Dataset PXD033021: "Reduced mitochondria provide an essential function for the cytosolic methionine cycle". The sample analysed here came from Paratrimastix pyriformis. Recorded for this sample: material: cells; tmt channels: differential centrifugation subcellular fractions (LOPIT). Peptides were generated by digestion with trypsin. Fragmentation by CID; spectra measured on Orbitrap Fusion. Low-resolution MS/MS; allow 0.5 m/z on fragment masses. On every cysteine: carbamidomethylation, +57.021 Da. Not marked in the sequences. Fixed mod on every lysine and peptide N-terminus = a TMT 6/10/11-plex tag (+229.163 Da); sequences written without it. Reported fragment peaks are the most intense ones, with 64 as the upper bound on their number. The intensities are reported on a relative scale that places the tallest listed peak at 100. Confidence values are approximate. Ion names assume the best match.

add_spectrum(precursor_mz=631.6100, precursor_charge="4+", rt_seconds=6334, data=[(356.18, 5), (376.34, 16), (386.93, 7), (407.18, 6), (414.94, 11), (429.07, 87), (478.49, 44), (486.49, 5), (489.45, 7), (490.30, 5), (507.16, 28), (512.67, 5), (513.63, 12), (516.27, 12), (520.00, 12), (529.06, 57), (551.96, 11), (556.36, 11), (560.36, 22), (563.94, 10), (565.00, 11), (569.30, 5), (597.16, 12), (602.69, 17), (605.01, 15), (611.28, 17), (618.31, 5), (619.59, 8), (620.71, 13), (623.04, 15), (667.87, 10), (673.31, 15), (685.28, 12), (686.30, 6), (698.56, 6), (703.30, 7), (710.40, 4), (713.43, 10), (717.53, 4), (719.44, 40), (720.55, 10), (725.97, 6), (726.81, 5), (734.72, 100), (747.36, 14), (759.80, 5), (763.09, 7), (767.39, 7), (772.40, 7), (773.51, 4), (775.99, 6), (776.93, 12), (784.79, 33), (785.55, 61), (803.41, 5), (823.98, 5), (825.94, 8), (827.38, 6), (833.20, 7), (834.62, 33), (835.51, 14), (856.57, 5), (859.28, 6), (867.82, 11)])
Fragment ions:
  376.34 y1 +K
  507.16 y2 +M
  772.40 y4 +HQ
  565.00 y8++
  734.72 y11++ +PLE
  784.79 y12++ +T
  834.62 y13++ +V
  602.69 y14+++ +H
  556.36 b4
  719.44 b5 +Y
  856.57 b6 +H
  429.07 b6++
  478.49 b7++ +V
  529.06 b8++ +T
  833.20 b14++
  673.31 b17+++ +SHQ
  720.55 b5 iso1
  773.51 y4 iso1
Putative IDs: {"IAAAYHVTPLEGVLSHQMK": "99%"}
Formula: C109[13C]8H189N27[15N]2O30S | Precursor error: +0.9 ppm | Protein's organism: Paratrimastix pyriformis